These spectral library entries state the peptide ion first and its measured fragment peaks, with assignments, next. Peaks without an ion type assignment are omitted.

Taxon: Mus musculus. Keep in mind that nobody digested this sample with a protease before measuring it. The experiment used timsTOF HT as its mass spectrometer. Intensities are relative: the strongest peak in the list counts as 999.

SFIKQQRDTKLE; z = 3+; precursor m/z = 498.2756
207.11 = 299 <a2> | 235.11 = 199 <b2> | 420.24 = 185 <y10^3+> | 469.27 = 271 <y11^3+> | 469.60 = 285 <y11^3+ iso1> |
493.26 = 93 <b8-H2O^2+> | 509.27 = 266 <y8^2+> | 543.79 = 97 <b9-H2O^2+> | 552.80 = 88 <b9^2+> | 573.32 = 999 <y9^2+> |
607.84 = 71 <b10-H2O^2+> | 608.33 = 76 <b10-NH3^2+> | 616.84 = 642 <b10^2+> | 621.34 = 78 <y10-NH3^2+> | 629.86 = 920 <y10^2+> |
664.37 = 126 <b11-H2O^2+> | 673.38 = 195 <b11^2+>
Conf.: almost certain

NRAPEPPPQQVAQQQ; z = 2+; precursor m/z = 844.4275
271.15 = 57 <b2> | 403.19 = 97 <y3> | 474.22 = 50 <y4> | 568.28 = 999 <b5> | 665.34 = 152 <b6> |
745.35 = 63 <b7-NH3> | 762.38 = 62 <b7> | 771.40 = 80 <b14^2+> | 970.47 = 400 <b9-NH3> | 1115.55 = 54 <b10> |
1120.56 = 65 <y10> | 1214.62 = 71 <b11>
Conf.: almost certain

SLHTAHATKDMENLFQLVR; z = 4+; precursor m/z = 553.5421
257.16 = 79 <y2-NH3> | 274.19 = 46 <y2> | 276.13 = 97 <int(FQ)> | 320.17 = 67 <b3-H2O> | 338.18 = 123 <b3> |
387.27 = 287 <y3> | 492.25 = 55 <b5-H2O> | 497.32 = 64 <y4-H2O> | 498.30 = 202 <y4-NH3> | 510.27 = 58 <b5> |
515.33 = 999 <y4> | 531.77 = 61 <b10^2+> | 588.28 = 76 <b11-H2O^2+> | 645.38 = 99 <y5-NH3> | 647.33 = 47 <b6> |
652.81 = 46 <b12-H2O^2+> | 661.81 = 133 <b12^2+> | 662.40 = 849 <y5> | 710.32 = 76 <b13-NH3^2+> | 718.37 = 116 <b7> |
718.83 = 151 <b13^2+> | 775.38 = 45 <b14^2+> | 775.49 = 46 <y6> | 819.41 = 108 <b8>
Conf.: almost certain